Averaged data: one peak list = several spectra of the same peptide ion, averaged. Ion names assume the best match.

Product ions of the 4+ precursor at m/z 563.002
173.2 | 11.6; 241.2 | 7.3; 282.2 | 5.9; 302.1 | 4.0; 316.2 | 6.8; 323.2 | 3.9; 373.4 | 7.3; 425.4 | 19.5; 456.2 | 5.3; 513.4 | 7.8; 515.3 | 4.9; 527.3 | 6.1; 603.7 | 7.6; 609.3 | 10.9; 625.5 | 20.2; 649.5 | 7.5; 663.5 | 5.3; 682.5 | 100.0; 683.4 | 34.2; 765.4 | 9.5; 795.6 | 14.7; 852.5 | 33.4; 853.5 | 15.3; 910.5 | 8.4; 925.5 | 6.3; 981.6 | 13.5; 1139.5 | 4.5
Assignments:
* 425.4 = y(3) +LHR
* 625.5 = y(5) +EA
* 682.5 = y(6) +G
* 795.6 = y(7) +L
* 852.5 = y(8) +G
* 981.6 = y(9) +E
* 609.3 = b(5)
* 910.5 = b(8) +GDE
* 513.4 = b(9)++ +D
* 1139.5 = b(11) +GG
* 683.4 = y(6) iso1
* 853.5 = y(8) iso1
Candidates:
1. WGHVEGDEDGGEEGLGEALHR (0.99)
Chemical formula: C94H137N29O36; Share of listed intensity explained: 74%; Residues the ladder does not order: W1-E5, G6-E8, E17-A18, L19-R21

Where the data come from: The sample is from Zea mays. Spectra were acquired by HCD fragmentation. Fragment tolerance: 0.5 m/z.